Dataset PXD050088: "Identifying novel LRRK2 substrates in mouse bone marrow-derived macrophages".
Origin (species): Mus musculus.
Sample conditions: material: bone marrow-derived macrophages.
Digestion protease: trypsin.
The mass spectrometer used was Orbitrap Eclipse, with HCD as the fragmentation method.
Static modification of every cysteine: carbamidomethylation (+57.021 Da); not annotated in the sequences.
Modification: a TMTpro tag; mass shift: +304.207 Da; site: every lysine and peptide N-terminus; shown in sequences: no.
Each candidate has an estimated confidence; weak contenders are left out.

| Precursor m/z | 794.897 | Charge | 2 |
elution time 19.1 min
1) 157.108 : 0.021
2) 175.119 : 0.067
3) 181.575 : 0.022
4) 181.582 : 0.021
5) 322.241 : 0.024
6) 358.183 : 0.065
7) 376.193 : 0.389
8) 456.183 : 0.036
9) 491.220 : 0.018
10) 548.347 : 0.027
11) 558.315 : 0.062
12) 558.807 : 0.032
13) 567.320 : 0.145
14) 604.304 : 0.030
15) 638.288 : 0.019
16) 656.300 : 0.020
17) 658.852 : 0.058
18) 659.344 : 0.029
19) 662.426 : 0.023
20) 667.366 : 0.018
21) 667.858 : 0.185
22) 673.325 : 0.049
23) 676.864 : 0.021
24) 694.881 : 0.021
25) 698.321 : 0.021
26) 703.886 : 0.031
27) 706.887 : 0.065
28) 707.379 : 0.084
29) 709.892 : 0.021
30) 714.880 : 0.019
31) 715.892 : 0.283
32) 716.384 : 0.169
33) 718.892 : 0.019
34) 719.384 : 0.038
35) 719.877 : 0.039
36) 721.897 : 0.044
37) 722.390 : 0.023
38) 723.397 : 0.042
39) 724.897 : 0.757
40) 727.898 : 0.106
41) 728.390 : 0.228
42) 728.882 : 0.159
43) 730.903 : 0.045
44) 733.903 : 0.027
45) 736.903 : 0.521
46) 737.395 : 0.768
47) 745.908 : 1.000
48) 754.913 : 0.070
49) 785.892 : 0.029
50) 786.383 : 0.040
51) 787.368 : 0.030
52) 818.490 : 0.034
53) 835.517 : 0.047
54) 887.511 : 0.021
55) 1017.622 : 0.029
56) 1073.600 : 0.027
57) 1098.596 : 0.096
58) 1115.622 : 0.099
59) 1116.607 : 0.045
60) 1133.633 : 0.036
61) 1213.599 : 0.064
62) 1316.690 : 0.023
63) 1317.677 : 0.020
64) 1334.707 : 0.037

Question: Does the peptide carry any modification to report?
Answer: Yes, the following: phosphorylation on S5.

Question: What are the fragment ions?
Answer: 157.108 = y1-H2O, 175.119 = y1, 358.183 = y4-H2O, 376.193 = y4, 491.220 = y5, 548.347 = b2, 558.315 = b7-H3PO4^2, 604.304 = y6, 658.852 = b10-H3PO4^2, 673.325 = y7-H3PO4, 745.908 = precursor-H3PO4^2, 785.892 = precursor-H2O^2, 786.383 = precursor-NH3^2, 787.368 = y8-H3PO4, 818.490 = b4, 887.511 = b5-H3PO4, 1115.622 = b7-H3PO4, 1213.599 = b7, 1316.690 = b10-H3PO4

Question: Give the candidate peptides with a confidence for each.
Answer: SRRNS(+79.97)LDGGSR, 99%

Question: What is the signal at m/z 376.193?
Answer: Assignment for m/z 376.193: y4, i.e. the last 4 residues (GGSR), charge 1+.

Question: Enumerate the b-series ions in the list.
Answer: b2, b4 and b7.